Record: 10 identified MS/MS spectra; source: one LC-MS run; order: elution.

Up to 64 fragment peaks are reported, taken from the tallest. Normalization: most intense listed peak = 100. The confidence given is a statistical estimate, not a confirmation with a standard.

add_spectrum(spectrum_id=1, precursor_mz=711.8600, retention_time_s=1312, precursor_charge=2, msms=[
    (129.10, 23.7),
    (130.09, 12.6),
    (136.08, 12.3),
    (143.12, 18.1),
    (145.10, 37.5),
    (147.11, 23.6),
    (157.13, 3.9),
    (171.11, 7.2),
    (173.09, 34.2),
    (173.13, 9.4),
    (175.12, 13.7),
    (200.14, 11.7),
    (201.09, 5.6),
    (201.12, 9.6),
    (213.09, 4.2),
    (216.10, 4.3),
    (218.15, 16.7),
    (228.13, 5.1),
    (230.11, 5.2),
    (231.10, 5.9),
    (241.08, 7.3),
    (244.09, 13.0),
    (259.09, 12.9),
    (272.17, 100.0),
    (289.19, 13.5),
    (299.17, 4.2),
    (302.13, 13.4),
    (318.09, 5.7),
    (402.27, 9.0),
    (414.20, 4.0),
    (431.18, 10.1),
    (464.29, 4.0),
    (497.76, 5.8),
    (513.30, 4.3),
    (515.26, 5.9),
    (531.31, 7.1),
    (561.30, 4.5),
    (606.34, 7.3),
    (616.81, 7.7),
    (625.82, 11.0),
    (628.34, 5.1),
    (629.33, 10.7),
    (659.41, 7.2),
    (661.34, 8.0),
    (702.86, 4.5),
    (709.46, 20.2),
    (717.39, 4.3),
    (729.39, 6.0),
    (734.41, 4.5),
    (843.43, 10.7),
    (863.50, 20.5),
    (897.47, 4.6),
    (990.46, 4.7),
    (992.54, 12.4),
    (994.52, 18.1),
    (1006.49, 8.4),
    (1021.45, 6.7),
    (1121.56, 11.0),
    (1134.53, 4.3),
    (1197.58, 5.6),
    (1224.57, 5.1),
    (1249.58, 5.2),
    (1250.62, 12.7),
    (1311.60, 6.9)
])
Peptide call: TAEEEGFKEIAAK (0.99)
Peak assignments: 147.11 [y1], 218.15 [y2], 289.19 [y3], 402.27 [y4], 531.31 [y5], 659.41 [y6], 863.50 [y8], 992.54 [y9], 561.30 [y10++], 1250.62 [y11], 625.82 [y11++], 661.34 [y12++], 173.09 [b2], 302.13 [b3], 431.18 [b4], 1021.45 [b9], 1134.53 [b10], 129.10 [y1-H2O], 130.09 [y1-NH3], 200.14 [y2-H2O], 201.12 [y2-NH3], 513.30 [y5-H2O], 616.81 [y11-H2O++], 145.10 [a2], 702.86 [parent-H2O++], 201.09 [int. AE], 231.10 [int. EE-CO], 241.08 [int. EE-H2O], 259.09 [int. EE]

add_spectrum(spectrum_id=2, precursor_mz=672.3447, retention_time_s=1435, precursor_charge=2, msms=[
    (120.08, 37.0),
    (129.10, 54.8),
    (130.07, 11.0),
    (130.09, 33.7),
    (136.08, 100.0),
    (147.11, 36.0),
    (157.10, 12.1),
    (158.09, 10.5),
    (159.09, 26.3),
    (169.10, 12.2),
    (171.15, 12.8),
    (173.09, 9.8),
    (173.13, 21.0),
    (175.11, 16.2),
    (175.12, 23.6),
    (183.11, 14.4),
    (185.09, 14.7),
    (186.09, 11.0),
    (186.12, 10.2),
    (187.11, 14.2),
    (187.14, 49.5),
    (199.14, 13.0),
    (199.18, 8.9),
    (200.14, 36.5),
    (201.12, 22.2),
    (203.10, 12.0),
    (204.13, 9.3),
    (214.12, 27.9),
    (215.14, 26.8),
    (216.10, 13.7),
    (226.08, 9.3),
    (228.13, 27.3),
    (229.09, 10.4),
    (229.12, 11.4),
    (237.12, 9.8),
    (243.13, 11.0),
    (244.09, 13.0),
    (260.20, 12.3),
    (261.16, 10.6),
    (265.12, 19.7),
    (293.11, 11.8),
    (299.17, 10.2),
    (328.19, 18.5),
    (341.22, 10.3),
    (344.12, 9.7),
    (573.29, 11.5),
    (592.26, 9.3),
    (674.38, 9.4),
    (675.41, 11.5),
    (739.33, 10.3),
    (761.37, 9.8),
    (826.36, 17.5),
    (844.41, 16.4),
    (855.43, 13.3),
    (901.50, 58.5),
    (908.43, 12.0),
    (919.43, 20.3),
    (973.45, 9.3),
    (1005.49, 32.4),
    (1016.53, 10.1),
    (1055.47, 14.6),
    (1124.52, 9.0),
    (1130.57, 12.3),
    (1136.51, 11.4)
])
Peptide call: VNNDPETSNLLK (0.99)
Peak assignments: 147.11 [y1], 260.20 [y2], 675.41 [y6], 901.50 [y8], 1016.53 [y9], 1130.57 [y10], 214.12 [b2], 129.10 [y1-H2O], 130.09 [y1-NH3], 186.12 [a2]
Probably co-isolated: WTTQSFSDNEK, charge 2, m/z 671.80; its peaks: 592.26 [y5], 739.33 [y6], 826.36 [y7], 1055.47 [y9]

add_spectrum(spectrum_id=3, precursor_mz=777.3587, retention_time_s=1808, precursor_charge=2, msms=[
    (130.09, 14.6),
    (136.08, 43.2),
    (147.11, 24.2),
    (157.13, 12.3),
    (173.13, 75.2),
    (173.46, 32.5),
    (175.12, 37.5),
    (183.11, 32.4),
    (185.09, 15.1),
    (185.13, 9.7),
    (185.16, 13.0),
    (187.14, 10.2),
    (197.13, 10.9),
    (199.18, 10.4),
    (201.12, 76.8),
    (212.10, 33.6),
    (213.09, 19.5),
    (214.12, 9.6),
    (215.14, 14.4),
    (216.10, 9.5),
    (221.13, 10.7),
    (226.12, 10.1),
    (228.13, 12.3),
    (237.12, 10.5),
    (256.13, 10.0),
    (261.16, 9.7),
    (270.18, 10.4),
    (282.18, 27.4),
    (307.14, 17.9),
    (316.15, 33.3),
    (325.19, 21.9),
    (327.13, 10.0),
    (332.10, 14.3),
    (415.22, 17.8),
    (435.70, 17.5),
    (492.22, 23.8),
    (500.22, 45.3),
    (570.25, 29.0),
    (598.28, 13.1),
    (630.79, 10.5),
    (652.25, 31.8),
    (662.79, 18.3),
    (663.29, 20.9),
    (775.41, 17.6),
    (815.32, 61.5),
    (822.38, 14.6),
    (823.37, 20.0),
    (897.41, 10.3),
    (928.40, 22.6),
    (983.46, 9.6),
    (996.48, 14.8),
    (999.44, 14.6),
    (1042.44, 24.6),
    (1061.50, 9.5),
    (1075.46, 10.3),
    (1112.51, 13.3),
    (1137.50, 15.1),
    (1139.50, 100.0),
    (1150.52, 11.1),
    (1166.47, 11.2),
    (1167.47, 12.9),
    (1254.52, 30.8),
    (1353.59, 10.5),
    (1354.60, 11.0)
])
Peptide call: VTVDPNIYC[Carbamidomethyl]GQC[Carbamidomethyl]K (0.99)
Peak assignments: 147.11 [y1], 307.14 [y2], 492.22 [y4], 652.25 [y5], 815.32 [y6], 928.40 [y7], 1042.44 [y8], 1139.50 [y9], 570.25 [y9++], 1254.52 [y10], 1353.59 [y11], 201.12 [b2], 415.22 [b4], 130.09 [y1-NH3], 183.11 [b2-H2O], 282.18 [b3-H2O], 173.13 [a2], 185.09 [int. DP-CO], 212.10 [int. PN], 213.09 [int. DP], 228.13 [int. NI], 316.15 [int. TVD], 325.19 [int. PNI], 327.13 [int. DPN], 136.08 [imm. Y], 1354.60 [y11 13C]

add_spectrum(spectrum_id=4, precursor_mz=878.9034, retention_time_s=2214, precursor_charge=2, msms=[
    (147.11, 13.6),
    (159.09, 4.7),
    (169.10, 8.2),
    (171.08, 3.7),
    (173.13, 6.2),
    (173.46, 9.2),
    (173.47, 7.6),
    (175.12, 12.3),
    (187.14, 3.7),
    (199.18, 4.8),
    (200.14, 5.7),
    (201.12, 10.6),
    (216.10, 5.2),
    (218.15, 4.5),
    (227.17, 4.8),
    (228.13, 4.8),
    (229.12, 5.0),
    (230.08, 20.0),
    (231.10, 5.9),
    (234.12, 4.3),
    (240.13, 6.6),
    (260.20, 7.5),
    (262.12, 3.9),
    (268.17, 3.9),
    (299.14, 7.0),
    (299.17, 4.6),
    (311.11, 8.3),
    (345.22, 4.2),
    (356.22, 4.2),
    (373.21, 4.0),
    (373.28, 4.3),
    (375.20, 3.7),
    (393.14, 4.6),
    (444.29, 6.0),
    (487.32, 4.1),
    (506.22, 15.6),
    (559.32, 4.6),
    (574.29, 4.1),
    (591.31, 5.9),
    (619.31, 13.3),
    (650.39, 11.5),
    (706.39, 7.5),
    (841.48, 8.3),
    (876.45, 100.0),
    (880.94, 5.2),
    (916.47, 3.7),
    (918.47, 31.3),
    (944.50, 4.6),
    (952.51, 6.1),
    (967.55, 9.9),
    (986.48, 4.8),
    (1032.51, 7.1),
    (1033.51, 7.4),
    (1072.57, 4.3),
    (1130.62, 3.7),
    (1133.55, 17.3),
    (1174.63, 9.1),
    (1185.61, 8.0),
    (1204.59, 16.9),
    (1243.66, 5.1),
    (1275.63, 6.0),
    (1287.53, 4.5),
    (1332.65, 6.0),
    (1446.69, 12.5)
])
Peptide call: YM[Oxidation]NGAATNPDFDVVAR (0.99)
Peak assignments: 175.12 [y1], 345.22 [y3], 444.29 [y4], 559.32 [y5], 706.39 [y6], 918.47 [y8], 1032.51 [y9], 1133.55 [y10], 1204.59 [y11], 1275.63 [y12], 1332.65 [y13], 1446.69 [y14], 311.11 [b2], 1033.51 [y9 13C]

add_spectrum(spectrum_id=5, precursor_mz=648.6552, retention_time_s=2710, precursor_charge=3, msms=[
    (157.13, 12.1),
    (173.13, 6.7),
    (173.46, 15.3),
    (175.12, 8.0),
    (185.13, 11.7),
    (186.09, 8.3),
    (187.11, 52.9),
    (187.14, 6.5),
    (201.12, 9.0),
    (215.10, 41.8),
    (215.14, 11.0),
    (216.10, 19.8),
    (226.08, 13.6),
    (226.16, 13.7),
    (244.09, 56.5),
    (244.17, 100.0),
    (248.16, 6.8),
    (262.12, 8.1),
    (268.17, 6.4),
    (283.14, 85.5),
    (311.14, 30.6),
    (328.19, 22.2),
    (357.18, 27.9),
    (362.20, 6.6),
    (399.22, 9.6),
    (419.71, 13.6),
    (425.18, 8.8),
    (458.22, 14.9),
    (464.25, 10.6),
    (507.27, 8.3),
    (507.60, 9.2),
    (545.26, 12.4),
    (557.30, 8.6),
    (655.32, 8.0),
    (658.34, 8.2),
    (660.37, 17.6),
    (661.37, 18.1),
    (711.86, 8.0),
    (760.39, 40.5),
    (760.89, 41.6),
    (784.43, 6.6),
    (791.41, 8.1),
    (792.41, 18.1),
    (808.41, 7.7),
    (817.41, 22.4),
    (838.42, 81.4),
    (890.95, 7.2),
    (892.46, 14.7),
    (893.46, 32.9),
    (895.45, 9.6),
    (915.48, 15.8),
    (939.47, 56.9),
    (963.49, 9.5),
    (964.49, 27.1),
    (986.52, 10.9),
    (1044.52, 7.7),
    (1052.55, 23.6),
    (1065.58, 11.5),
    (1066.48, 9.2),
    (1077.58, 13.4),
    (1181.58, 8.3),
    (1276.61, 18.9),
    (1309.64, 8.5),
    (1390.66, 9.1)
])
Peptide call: YFNPIGAHESGLIGEDPK (0.99)
Peak assignments: 244.17 [y2], 545.26 [y5], 658.34 [y6], 915.48 [y9], 1044.52 [y10], 1181.58 [y11], 1309.64 [y13], 655.32 [y13++], 711.86 [y14++], 760.39 [y15++], 817.41 [y16++], 890.95 [y17++], 311.14 [b2], 425.18 [b3], 226.16 [y2-H2O], 808.41 [y16-H2O++], 283.14 [a2], 268.17 [int. PIG], 760.89 [y15++ 13C]

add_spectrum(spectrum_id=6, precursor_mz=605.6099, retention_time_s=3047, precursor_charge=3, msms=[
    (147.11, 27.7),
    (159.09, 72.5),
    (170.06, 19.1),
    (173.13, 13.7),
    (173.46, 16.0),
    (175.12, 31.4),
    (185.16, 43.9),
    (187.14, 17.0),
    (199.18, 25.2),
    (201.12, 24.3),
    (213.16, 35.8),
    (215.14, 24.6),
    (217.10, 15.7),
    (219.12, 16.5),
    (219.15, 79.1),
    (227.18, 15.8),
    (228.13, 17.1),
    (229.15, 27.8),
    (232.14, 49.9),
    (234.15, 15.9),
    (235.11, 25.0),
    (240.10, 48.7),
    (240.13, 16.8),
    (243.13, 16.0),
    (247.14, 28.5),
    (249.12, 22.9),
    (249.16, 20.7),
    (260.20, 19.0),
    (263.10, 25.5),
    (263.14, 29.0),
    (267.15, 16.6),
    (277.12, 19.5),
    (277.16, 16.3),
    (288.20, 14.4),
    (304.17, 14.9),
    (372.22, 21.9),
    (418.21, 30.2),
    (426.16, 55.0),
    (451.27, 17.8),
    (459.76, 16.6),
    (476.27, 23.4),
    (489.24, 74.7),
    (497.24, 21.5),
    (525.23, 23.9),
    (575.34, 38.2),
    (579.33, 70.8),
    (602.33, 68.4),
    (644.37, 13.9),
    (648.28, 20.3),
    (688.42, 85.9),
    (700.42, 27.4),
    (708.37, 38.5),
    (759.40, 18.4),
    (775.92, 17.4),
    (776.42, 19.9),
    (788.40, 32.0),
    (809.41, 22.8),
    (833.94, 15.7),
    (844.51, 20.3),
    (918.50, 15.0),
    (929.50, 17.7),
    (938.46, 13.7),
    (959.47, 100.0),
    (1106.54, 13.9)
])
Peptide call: WDYHFQETEGAYLR (0.99)
Peak assignments: 175.12 [y1], 288.20 [y2], 451.27 [y3], 579.33 [y5], 708.37 [y6], 809.41 [y7], 938.46 [y8], 159.09 [imm. W]

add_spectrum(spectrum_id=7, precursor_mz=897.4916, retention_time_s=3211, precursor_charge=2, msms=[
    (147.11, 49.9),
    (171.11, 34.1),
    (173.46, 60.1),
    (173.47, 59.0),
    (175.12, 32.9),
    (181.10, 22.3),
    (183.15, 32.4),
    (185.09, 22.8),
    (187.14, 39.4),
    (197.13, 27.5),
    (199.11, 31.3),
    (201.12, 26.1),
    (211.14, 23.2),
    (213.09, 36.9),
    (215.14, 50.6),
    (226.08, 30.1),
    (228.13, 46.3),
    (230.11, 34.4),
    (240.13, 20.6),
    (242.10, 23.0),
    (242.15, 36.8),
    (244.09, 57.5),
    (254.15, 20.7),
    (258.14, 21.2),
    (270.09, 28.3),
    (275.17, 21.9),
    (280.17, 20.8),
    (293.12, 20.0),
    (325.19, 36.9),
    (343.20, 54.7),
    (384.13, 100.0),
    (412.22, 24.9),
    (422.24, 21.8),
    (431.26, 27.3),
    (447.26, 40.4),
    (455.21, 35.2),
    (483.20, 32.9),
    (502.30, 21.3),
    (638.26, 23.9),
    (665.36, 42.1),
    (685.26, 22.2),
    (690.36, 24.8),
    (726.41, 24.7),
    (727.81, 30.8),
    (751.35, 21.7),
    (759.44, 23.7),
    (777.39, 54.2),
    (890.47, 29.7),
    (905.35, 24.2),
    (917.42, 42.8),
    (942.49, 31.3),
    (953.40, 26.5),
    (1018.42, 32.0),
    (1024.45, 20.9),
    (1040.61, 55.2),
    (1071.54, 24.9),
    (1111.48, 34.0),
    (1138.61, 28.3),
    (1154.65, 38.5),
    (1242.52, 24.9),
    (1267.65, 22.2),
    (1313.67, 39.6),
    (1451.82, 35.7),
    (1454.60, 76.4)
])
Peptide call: ENVPTVNPALGAAISNVK (0.90)
Peak assignments: 147.11 [y1], 447.26 [y4], 759.44 [y8], 1040.61 [y11], 1154.65 [y12], 1451.82 [y15], 726.41 [y15++], 244.09 [b2], 343.20 [y3-NH3], 226.08 [b2-H2O]

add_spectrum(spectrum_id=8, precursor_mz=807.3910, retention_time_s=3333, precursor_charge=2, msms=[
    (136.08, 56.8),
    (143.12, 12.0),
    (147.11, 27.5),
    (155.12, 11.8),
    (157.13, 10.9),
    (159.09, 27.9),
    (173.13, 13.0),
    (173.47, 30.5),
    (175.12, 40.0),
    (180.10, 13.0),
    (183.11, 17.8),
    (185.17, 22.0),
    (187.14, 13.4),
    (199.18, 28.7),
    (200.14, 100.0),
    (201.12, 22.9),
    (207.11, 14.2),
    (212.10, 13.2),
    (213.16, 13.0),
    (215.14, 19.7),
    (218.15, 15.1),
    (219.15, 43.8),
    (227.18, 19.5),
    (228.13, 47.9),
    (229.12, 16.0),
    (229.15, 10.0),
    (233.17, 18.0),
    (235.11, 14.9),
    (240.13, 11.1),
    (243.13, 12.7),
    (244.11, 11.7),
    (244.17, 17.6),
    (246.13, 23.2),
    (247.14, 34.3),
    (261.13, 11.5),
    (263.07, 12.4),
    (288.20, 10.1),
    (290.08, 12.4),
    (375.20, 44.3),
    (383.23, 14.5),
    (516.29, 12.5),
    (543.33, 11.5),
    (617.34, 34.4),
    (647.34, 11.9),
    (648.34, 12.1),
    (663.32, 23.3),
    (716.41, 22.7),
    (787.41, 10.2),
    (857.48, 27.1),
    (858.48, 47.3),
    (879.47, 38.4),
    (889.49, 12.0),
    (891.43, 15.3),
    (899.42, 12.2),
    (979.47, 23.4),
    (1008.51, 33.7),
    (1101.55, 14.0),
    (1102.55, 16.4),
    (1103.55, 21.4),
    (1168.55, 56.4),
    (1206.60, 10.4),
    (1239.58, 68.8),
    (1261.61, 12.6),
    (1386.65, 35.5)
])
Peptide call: NLFAC[Carbamidomethyl]EYVTNNLR (0.99)
Peak assignments: 175.12 [y1], 288.20 [y2], 516.29 [y4], 617.34 [y5], 716.41 [y6], 879.47 [y7], 1008.51 [y8], 1168.55 [y9], 1239.58 [y10], 1386.65 [y11], 228.13 [b2], 375.20 [b3], 200.14 [a2], 173.13 [int. VT-CO], 183.11 [int. VT-H2O], 201.12 [int. VT], 290.08 [int. C[Carbamidomethyl]E], 136.08 [imm. Y]

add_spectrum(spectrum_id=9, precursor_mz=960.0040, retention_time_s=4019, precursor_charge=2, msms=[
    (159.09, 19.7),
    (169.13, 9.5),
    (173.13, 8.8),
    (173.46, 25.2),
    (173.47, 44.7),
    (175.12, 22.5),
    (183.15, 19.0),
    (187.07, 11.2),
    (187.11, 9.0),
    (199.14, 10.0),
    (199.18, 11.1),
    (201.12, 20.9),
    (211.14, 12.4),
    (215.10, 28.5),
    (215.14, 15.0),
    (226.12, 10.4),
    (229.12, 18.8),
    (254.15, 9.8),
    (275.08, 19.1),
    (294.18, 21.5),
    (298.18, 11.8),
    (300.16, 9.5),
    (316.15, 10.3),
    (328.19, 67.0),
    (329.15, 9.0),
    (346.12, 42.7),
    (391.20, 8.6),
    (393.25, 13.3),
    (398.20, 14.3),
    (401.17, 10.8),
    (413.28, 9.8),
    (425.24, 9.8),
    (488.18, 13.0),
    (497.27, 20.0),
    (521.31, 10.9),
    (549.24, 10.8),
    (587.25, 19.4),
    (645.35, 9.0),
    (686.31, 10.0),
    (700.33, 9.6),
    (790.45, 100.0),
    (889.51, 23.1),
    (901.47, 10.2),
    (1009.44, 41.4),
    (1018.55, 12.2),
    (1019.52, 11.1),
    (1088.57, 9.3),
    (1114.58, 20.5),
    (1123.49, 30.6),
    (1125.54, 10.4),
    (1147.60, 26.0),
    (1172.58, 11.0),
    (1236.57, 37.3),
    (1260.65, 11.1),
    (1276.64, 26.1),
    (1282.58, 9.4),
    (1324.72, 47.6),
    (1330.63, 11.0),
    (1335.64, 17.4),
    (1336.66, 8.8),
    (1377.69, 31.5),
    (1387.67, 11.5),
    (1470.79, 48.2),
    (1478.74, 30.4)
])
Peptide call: VDLLTTEEEVPTAQVFK (0.99)
Peak assignments: 294.18 [y2], 393.25 [y3], 521.31 [y4], 790.45 [y7], 889.51 [y8], 1018.55 [y9], 1147.60 [y10], 1276.64 [y11], 1377.69 [y12], 1478.74 [y13], 215.10 [b2], 328.19 [b3], 901.47 [y16-H2O++], 187.11 [a2], 298.18 [int. VPT], 398.20 [int. PTAQ], 497.27 [int. PTAQV]

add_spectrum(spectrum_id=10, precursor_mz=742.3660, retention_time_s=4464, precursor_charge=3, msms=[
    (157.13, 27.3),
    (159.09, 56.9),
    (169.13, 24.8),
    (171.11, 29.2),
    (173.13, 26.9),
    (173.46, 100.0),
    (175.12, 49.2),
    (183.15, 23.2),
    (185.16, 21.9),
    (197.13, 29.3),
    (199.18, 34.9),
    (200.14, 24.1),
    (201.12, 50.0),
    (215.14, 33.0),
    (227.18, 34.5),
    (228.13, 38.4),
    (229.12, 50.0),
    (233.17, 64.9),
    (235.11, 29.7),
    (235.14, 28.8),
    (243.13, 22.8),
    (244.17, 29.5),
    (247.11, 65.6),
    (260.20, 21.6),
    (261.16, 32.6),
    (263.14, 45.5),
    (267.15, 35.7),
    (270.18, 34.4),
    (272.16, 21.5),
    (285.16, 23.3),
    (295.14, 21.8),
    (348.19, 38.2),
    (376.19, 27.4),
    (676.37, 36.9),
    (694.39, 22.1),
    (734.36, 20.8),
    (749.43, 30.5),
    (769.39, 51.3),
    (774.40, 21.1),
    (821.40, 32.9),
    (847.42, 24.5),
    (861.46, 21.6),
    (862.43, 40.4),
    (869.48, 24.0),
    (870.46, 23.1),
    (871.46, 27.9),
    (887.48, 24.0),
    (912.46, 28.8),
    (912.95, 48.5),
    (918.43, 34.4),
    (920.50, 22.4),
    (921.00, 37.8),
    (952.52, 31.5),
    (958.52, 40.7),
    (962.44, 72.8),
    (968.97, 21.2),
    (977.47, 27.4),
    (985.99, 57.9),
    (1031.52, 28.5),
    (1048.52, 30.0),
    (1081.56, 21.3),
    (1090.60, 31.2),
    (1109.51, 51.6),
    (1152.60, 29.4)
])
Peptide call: TGIETWAENAAEYLTTGNKR (0.90)
Peak assignments: 175.12 [y1], 676.37 [y6], 952.52 [y8], 1081.56 [y9], 1152.60 [y10], 769.39 [y14++], 862.43 [y15++], 912.95 [y16++], 977.47 [y17++], 272.16 [b3], 244.17 [a3], 159.09 [imm. W]

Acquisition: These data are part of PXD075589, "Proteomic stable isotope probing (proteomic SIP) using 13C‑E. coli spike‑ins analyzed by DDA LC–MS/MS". Digestion protease: trypsin. Instrument: Orbitrap Fusion, HCD.